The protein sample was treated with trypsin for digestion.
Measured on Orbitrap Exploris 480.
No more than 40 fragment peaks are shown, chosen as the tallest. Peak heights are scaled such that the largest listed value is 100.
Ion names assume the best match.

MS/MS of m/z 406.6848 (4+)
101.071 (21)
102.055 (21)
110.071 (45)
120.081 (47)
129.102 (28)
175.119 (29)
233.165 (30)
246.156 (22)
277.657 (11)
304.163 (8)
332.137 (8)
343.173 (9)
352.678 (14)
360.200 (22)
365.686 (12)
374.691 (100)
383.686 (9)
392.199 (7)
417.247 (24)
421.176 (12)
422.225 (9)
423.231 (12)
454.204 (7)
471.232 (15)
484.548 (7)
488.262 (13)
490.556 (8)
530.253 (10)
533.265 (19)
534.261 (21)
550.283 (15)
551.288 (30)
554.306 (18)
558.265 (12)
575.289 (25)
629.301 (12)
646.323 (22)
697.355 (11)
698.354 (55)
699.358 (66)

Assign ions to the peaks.
175.119 → y1
246.156 → y2
360.200 → y3
488.262 → y4
575.289 → y5
646.323 → y6
392.199 → y7^2+
530.253 → y9^2+
421.176 → b7^2+
343.173 → y3-17
471.232 → y4-17
558.265 → y5-17
629.301 → y6-17
383.686 → y7-17^2+
101.071 → Imm-Q
102.055 → Imm-E
110.071 → Imm-H
120.081 → Imm-F

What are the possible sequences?
1. M[Oxidation]SSDKFEHASQNAR [0.99]

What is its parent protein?
Small ribosomal subunit protein mS35 (RSM24, Q03976), residues 236 to 249.

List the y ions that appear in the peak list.
y1, y2, y3, y4, y5, y6, y7 and y9.